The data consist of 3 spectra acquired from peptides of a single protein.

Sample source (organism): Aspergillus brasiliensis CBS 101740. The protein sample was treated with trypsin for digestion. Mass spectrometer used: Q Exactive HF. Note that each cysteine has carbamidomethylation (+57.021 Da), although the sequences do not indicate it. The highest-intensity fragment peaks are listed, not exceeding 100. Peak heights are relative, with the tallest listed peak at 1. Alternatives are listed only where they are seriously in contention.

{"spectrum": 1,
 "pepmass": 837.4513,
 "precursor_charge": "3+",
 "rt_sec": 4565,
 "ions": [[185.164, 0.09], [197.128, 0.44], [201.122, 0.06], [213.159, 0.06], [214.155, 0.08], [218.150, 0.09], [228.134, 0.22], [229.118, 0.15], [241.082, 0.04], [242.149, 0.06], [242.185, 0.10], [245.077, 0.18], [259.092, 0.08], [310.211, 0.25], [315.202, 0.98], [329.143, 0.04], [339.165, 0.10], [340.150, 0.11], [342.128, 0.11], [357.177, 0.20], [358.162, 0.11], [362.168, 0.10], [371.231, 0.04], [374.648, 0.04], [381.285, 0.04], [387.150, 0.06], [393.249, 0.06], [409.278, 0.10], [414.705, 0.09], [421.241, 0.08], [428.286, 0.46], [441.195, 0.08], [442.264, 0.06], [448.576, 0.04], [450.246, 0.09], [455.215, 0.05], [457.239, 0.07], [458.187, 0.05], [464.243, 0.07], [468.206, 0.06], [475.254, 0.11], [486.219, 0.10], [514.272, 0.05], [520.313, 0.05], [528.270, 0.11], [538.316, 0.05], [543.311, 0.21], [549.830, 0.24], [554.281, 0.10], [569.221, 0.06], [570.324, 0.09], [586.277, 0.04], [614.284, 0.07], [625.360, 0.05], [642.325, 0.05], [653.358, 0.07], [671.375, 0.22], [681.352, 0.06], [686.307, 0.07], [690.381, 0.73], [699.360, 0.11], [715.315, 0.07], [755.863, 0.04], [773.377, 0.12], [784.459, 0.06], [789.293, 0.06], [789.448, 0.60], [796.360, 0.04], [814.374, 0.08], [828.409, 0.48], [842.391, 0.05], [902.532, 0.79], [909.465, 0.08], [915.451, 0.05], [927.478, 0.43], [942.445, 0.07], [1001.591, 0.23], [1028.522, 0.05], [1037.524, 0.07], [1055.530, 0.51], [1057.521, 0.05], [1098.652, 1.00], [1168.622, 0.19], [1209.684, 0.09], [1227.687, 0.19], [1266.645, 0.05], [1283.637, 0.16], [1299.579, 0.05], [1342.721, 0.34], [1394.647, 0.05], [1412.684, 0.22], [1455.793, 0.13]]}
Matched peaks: y2 = 218.150, y3 = 315.202, y4 = 428.286, y5 = 543.311, y6 = 690.381, y7 = 789.448, y8 = 902.532, y9 = 1001.591, y10 = 1098.652, y10++ = 549.830, y11 = 1227.687, y12 = 1342.721, y13 = 1455.793, b2 = 242.185, b3 = 371.231, b4 = 442.264, b6 = 570.324, b7 = 699.360, b8 = 828.409, b8++ = 414.705, b9 = 927.478, b9++ = 464.243, b10 = 1055.530, b10++ = 528.270, b11 = 1168.622, b12 = 1283.637, b12++ = 642.325, b13 = 1412.684, y2-NH3 = 201.122, y11-H2O = 1209.684, b7-H2O = 681.352, b9-H2O = 909.465, b10-H2O = 1037.524, a7 = 671.375, int VL-CO = 185.164, int PV = 197.128, int VL = 213.159, int QI-CO = 214.155, int VQ = 228.134, int EV = 229.118, int EE-H2O = 241.082, int QI = 242.149, int DE = 245.077, int EE = 259.092, int PVL = 310.211, int EAGA = 329.143, int EVQ-H2O = 339.165, int EEV-H2O = 340.150, int DEP = 342.128, int EVQ = 357.177, int EEV = 358.162, int VFD = 362.168, int GAEE = 387.150, int PVLV = 409.278, int DEPV = 441.195, int IDEP = 455.215, int LVFD = 475.254, int EEVQ = 486.219
Peptide: LKEAGAEEVQIDEPVLVFDLPAK
Estimated probability: 99%

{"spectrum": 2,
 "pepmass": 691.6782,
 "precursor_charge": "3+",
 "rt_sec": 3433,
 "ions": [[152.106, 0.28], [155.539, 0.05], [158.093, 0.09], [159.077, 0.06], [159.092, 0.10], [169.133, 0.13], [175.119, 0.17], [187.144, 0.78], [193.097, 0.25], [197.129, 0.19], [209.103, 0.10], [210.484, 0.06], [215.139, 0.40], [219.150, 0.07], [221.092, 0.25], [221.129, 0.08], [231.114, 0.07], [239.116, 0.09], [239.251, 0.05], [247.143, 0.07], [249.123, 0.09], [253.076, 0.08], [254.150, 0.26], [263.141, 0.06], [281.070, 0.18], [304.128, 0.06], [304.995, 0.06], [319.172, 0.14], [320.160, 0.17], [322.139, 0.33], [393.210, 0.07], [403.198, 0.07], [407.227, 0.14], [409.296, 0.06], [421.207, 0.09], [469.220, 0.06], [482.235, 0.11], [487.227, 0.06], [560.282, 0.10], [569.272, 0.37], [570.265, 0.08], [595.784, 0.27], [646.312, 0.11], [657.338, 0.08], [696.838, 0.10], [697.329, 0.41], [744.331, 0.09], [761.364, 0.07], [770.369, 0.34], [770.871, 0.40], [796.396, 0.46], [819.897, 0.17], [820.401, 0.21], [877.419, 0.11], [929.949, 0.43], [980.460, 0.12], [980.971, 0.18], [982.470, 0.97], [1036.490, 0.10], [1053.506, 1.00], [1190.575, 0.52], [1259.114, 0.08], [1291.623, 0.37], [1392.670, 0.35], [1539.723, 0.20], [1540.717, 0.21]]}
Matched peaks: y1 = 175.119, y3 = 319.172, y4 = 482.235, y5 = 569.272, y6 = 697.329, y7 = 796.396, y8 = 982.470, y9 = 1053.506, y10 = 1190.575, y10++ = 595.784, y11 = 1291.623, y11++ = 646.312, y12 = 1392.670, y12++ = 696.838, y13 = 1539.723, y13++ = 770.369, y14++ = 819.897, y16++ = 929.949, y17++ = 980.460, b2 = 215.139, y1-NH3 = 158.093, y9-NH3 = 1036.490, y13-H2O++ = 761.364, b2-H2O = 197.129, b3-H2O = 254.150, a2 = 187.144, int TG = 159.077, int GY-CO = 193.097, int HA = 209.103, int VF-CO = 219.150, int GY = 221.092, int FT-CO = 221.129, int FT-H2O = 231.114, int TH = 239.116, int VF = 247.143, int FT = 249.123, int YV = 263.141, int TGY-H2O = 304.128, int GYV = 320.160, int TGY = 322.139, int TGYV = 421.207, int FTTH = 487.227, immonium W = 159.092, y13++ isotope = 770.871, y14++ isotope = 820.401, y13 isotope = 1540.717
Peptide: LTGYVFTTHAWVQSYGSR
Estimated probability: 99%

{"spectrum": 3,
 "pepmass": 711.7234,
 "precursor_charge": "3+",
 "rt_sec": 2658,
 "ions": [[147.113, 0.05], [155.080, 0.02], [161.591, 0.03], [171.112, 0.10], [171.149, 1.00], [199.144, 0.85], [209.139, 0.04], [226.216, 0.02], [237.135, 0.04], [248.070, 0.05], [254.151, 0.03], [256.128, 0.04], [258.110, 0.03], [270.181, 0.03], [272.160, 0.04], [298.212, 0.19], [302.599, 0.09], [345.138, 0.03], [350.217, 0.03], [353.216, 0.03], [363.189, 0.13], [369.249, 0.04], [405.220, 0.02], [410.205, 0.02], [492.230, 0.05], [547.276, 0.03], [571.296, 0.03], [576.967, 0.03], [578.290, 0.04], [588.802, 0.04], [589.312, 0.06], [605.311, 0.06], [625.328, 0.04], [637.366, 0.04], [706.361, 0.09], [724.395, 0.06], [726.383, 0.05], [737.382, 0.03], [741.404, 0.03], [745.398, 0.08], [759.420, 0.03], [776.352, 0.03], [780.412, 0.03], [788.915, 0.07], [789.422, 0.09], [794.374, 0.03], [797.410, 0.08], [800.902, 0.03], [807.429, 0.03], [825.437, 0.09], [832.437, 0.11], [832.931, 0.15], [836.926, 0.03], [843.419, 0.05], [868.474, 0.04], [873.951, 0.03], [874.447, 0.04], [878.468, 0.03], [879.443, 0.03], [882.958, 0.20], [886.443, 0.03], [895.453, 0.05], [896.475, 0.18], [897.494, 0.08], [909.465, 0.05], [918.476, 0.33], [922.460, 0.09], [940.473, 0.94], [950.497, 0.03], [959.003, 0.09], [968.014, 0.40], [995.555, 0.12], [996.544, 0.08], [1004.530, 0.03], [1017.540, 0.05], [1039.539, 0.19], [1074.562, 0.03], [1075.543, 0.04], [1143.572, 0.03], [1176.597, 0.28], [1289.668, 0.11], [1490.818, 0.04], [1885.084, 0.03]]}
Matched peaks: y1 = 147.113, y3 = 363.189, y4 = 492.230, y5 = 605.311, y6 = 706.361, y7 = 843.419, y8 = 940.473, y9 = 1039.539, y10 = 1176.597, y10++ = 588.802, y13++ = 745.398, y14++ = 788.915, y15++ = 832.437, y16++ = 882.958, y17++ = 918.476, y18++ = 968.014, y19++ = 1017.540, b2 = 199.144, b3 = 298.212, b4 = 369.249, y8-H2O = 922.460, y14-NH3++ = 780.412, y16-H2O++ = 873.951, y16-NH3++ = 874.447, y17-H2O++ = 909.465, y18-H2O++ = 959.003, a2 = 171.149, int VA = 171.112, int HV-CO = 209.139, int HV = 237.135, int VAT-H2O = 254.151, int VVA = 270.181, int VAT = 272.160, int LHV = 350.217, int PHTLE = 578.290, y14++ isotope = 789.422
Peptide: VVVATSSSLLHVPHTLESEK
Estimated probability: 99%

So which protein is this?
5-methyltetrahydropteroyltriglutamate--homocysteine S-methyltransferase (ASPBRDRAFT_31046, A0A1L9UI03).

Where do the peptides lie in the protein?
LKEAGAEEVQIDEPVLVFDLPAK (204-226), VVVATSSSLLHVPHTLESEK (331-350), LTGYVFTTHAWVQSYGSR (515-532).

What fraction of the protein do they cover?
In residues: 61 of 774, or 8%.